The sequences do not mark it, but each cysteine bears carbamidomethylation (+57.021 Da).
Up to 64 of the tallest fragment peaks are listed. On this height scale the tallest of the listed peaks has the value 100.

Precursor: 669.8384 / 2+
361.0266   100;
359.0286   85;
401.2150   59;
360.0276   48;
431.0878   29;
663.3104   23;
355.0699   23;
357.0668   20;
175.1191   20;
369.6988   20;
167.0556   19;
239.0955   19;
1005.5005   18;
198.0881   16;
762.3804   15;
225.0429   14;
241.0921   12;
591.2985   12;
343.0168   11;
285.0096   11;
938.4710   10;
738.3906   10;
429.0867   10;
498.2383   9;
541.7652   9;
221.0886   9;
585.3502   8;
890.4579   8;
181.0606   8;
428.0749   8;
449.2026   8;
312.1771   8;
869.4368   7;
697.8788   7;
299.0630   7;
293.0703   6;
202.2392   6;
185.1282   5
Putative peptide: YGIDKVFDPER, 99%
Modified residues: none | Molecular formula: C61H91N15O19 | Explained intensity: 23% | Cleavages seen: 7 of 10 | Measured neutral mass: 1337.662 Da
Marked peaks: 175.1191 y1+, 221.0886 b2+, 401.2150 y3+, 449.2026 b4+, 663.3104 y5+, 762.3804 y6+, 938.4710 b8+, 1005.5005 y8+

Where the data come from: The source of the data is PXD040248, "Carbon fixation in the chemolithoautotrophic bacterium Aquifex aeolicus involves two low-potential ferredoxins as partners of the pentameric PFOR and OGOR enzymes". The sample originates from Aquifex aeolicus. Sample conditions: strain: VF5; material: cells; medium: SME mineral medium with H2/CO2 and thiosulfate; time: late exponential phase; extract: soluble fraction. Digestion protease: trypsin. Instrument and fragmentation method: Q Exactive, HCD.